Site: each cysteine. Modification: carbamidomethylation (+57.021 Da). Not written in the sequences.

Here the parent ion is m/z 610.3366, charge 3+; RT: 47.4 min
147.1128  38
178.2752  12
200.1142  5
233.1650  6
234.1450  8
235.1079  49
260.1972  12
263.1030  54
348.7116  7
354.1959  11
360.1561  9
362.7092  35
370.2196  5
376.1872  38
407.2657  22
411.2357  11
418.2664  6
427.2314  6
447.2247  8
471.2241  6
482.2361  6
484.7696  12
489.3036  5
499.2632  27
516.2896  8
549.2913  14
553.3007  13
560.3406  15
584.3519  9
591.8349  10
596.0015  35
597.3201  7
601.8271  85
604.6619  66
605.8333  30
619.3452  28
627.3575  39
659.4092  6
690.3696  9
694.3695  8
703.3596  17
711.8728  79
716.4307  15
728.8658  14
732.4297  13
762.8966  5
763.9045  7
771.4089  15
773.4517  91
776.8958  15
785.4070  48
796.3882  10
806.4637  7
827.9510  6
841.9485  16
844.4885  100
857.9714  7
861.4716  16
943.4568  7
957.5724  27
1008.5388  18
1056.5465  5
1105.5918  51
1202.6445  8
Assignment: (carb)-RGIEKPPFELPDFIK
Match probability: 85%
PTMs: carbamylation on the N-terminus | Mass error: -0.2 ppm | Share of listed intensity explained: 66% | Cleavages seen: 12 of 14 | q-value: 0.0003 | Measured neutral mass: 1827.988 Da
Fragment assignments: y1 147.11; y2 260.20; y3 407.27; y5 619.35; y6 732.43; y7 861.47; y8 1008.54; y9 1105.59; y9++ 553.30; y10 1202.64; y10++ 601.83; b1 200.11; b3 370.22; b4 499.26; b5 627.36; b6++ 362.71; b7++ 411.24; b8++ 484.77; b9++ 549.29; b10++ 605.83; b12++ 711.87; b13++ 785.41; b14++ 841.95; b4-NH3 482.24; b6-NH3++ 354.20; b10-NH3++ 597.32; b12-NH3++ 703.36; b13-NH3++ 776.90; prec-NH3+++ 604.66; int(DF-CO) 235.11; int(DF) 263.10; int(PDF) 360.16; int(DFI) 376.19; int(PPFE) 471.22

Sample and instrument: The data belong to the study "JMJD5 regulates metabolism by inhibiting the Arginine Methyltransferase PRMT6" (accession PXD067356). The study's record names Homo sapiens and Mus musculus. Experimental condition: genotype: JMJD5 catalytically dead mutant. The enzyme used for digestion was trypsin. Acquired on Orbitrap Fusion Lumos with HCD.